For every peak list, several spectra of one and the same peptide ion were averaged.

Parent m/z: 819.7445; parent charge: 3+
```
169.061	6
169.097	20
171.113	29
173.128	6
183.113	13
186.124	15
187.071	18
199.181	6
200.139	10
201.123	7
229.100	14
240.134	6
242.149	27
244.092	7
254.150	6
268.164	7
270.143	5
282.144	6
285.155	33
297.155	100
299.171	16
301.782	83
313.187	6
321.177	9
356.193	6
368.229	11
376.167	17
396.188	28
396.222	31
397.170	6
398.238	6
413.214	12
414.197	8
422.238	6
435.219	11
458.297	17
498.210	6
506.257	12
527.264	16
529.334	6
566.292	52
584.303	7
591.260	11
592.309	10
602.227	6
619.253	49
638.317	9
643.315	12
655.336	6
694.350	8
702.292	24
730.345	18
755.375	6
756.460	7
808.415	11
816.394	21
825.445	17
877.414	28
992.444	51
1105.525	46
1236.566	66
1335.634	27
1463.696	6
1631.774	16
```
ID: EGLNK(+43.01)AGLPAQVMIDFSHANSSK (0.99)
Elemental formula: C105H169N31O35S | Backbone bonds with an ion: 14 of 22 | Protein match: Phospho-2-dehydro-3-deoxyheptonate aldolase, Phe-sensitive (aroG, P0AB91) | Position in protein: 251-273
Identified fragments: 169.061 = b2-H2O, 187.071 = b2, 242.149 = int. AGL, 268.164 = int. GLP, 282.144 = b3-H2O, 285.155 = int. GLN, 297.155 = int. PAQ, 299.171 = int. AQV, 321.177 = y3, 396.188 = b4-H2O, 396.222 = int. PAQV, 397.170 = b4-NH3, 414.197 = b4, 435.219 = y4, 506.257 = y5, 527.264 = int. PAQVM, 643.315 = y6, 730.345 = y7, 816.394 = y15^2+, 877.414 = y8, 992.444 = y9, 1105.525 = y10, 1236.566 = y11, 1335.634 = y12, 1463.696 = y13, 1631.774 = y15

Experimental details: Species sampled: Escherichia coli. Fragmentation was done with HCD.